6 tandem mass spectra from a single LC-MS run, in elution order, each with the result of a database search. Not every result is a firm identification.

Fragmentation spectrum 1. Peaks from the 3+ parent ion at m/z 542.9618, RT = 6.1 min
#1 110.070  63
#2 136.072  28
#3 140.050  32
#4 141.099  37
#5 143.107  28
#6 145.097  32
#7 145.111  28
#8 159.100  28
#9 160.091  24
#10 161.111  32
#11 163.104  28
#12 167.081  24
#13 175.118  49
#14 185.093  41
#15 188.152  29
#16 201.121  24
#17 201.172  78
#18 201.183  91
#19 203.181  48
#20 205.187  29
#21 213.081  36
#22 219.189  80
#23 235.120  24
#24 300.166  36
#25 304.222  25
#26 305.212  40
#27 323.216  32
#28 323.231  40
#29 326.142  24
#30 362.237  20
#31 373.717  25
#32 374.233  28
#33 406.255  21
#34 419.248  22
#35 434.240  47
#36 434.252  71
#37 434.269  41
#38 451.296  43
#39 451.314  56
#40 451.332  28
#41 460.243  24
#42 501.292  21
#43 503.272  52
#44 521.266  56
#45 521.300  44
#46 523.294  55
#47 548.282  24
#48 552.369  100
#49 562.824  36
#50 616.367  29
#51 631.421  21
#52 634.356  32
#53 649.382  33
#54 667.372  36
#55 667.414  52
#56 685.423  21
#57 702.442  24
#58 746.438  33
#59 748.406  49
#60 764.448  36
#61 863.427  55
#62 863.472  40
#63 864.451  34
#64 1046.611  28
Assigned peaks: cleaved tag at 305.212, y4-H2O++ at 373.717, a1 at 406.255, b1 at 434.252, y1 at 451.314, b2-H2O at 503.272, y2 at 552.369, b3-H2O at 616.367, b3 at 634.356, y3-H2O at 649.382, y4-H2O at 746.438, b4 at 748.406, y4 at 764.448, b5 at 863.427
Peptide: (+304.21)-ESLNDPDTK(+304.21)
Assignment confidence: probable
Modifications: an iTRAQ 8-plex tag on the N-terminus and an iTRAQ 8-plex tag on K9 | Order taken from the database: S2-L3, P6-D7

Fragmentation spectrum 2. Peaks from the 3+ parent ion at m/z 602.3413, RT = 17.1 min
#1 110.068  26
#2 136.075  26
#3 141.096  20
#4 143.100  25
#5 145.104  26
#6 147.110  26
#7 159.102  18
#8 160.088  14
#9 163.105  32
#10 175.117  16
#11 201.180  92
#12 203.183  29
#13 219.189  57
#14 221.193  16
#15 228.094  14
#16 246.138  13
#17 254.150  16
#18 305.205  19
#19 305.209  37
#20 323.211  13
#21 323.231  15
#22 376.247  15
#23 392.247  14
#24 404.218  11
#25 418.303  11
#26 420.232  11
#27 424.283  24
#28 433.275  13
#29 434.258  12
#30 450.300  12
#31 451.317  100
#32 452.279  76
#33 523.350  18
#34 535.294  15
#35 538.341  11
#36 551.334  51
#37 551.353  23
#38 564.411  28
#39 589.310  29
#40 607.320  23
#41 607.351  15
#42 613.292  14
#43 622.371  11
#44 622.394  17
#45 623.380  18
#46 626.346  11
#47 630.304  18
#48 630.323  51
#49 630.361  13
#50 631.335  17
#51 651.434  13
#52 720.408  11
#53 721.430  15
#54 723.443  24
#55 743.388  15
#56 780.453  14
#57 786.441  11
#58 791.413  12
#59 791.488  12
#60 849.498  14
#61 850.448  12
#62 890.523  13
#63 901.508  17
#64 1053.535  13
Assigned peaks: a1 at 424.283, y5++ at 434.258, y1 at 451.317, b1 at 452.279, a2 at 523.350, b2 at 551.353, y2 at 564.411, b3 at 622.394, y3 at 651.434, b4 at 723.443, b5 at 780.453, y5-H2O at 849.498, b8 at 1053.535
Peptide: (+304.21)-FVATGSADTSIK(+304.21)
Assignment confidence: probable
Modifications: an iTRAQ 8-plex tag on the N-terminus and an iTRAQ 8-plex tag on K12 | Order taken from the database: S6-A7

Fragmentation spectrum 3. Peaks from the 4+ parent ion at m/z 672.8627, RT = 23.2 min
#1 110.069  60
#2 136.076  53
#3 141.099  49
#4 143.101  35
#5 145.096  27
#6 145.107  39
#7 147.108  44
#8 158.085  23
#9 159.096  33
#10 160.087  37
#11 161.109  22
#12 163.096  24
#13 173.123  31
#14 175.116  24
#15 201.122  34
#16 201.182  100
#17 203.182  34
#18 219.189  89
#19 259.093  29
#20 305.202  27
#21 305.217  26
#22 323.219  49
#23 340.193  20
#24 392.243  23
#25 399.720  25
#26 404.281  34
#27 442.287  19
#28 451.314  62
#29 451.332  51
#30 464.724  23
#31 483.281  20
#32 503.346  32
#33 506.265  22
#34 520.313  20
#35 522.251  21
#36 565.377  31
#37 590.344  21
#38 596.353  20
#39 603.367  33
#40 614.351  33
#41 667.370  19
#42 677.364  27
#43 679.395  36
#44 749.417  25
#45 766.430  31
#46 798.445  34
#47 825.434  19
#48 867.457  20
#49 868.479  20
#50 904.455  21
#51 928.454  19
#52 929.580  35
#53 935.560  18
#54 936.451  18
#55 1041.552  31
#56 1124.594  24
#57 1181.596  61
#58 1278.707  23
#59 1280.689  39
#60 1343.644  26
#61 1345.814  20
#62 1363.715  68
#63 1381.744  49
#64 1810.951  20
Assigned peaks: none
Peptide: no confident match

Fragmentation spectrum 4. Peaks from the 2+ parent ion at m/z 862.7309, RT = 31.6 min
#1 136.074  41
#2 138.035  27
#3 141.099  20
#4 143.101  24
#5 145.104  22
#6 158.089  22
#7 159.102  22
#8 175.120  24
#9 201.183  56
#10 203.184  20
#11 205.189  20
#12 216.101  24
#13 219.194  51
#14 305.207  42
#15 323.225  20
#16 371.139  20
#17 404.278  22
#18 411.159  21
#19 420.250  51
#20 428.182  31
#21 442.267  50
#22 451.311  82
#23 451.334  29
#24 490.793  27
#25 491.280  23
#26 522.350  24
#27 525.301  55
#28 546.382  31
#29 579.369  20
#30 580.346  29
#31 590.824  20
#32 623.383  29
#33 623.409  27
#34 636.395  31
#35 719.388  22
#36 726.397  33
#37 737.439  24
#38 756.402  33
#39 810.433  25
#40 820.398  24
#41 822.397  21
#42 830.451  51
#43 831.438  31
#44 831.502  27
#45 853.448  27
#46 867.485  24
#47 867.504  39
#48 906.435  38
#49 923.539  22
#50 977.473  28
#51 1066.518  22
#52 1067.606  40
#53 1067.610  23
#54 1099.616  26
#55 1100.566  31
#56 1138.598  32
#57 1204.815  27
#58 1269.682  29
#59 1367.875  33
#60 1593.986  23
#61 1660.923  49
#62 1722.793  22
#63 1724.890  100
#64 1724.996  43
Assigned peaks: none
Peptide: no peptide assigned

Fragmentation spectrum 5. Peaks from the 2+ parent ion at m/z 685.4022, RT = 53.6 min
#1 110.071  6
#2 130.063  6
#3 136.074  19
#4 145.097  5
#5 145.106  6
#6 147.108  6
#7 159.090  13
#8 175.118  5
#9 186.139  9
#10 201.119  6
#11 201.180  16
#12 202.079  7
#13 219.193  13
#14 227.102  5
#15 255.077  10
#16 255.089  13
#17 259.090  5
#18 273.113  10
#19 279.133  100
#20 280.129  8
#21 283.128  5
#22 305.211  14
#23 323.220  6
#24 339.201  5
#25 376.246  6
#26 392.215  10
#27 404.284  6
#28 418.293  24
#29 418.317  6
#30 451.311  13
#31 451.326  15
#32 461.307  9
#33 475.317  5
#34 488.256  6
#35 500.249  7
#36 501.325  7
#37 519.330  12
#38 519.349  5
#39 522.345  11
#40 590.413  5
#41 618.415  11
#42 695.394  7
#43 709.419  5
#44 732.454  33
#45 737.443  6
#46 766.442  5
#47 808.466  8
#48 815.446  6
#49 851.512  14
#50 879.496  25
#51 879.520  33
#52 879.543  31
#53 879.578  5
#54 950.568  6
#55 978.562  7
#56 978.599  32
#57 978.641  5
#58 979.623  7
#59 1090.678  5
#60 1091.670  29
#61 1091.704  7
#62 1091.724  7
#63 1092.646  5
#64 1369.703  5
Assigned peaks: none
Peptide: unidentified

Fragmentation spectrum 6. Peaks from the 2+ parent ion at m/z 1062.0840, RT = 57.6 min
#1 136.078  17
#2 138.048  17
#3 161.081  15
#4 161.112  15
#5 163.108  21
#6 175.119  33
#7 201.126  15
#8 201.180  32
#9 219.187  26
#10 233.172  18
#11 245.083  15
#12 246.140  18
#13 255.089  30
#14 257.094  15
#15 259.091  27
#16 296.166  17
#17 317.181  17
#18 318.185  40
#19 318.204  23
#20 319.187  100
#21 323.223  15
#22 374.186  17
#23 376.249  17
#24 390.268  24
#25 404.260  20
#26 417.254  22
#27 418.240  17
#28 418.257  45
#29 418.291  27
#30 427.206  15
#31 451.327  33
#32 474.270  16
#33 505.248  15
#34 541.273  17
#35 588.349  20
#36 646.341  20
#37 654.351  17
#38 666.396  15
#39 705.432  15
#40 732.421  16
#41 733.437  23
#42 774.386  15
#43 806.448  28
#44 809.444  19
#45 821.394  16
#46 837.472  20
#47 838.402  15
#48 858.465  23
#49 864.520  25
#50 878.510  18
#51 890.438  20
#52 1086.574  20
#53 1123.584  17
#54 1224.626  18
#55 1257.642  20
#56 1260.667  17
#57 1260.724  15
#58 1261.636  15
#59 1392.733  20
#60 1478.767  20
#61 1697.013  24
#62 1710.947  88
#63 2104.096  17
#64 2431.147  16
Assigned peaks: none
Peptide: unidentified

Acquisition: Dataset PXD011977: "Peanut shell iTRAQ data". The sample material stems from Arachis hypogaea. Proteomic identification and quantitation of peanut shells under different treatment conditions. Samples were iTRAQ-labelled, pooled into two multiplexed sets, and each set was separated into high-pH reversed-phase fractions analysed by LC-MS/MS. Sample details: run type: fraction series; material: shell; extract: high-pH reversed-phase peptide fraction; itraq channels: mixed treatment conditions. Enzyme: trypsin. Acquisition was done on TripleTOF 5600.